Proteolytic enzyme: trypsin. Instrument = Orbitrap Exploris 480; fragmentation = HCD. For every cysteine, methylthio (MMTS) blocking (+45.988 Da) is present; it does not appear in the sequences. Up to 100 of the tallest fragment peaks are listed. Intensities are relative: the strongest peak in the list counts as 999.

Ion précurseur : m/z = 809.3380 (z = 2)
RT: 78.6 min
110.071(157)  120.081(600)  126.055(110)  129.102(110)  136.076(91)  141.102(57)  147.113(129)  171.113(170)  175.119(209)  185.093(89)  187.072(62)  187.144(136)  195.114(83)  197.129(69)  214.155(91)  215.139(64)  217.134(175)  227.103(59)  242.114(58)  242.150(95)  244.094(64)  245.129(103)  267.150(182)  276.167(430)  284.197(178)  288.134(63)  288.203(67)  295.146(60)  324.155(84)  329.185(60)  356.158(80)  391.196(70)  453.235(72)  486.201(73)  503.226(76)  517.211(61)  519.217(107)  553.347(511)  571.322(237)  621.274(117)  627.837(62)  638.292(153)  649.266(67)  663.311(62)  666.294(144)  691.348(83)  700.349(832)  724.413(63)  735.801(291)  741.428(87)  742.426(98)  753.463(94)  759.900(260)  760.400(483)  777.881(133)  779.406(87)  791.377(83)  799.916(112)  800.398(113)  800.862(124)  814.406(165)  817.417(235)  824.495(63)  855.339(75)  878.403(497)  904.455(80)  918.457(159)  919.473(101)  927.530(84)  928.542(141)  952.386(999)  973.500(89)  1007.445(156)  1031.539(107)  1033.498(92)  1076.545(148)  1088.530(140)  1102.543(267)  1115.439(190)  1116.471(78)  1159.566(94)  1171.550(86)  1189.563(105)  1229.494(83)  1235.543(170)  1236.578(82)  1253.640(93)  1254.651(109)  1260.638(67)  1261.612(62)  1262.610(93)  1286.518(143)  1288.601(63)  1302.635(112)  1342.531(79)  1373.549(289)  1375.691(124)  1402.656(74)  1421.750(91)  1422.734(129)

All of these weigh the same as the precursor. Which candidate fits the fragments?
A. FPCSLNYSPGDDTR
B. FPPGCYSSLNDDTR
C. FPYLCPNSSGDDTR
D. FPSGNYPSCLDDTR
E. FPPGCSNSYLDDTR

Chosen: D (FPSGNYPSCLDDTR).

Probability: 99%
Annotated peaks: {"imm(F)": 120.081, "imm(Y)": 136.076, "y1+": 175.119, "a2+": 217.134, "int. PSG": 242.114, "b2+": 245.129, "y2+": 276.167, "int. PSGN": 356.158, "y3+": 391.196, "b5-NH3+": 486.201, "b5+": 503.226, "int. PSGNY": 519.217, "a6+": 638.292, "b6-NH3+": 649.266, "b6+": 666.294, "y13++": 735.801, "y7+": 855.339, "y8+": 952.386, "y9+": 1115.439, "y10+": 1229.494, "y11+": 1286.518, "y12+": 1373.549}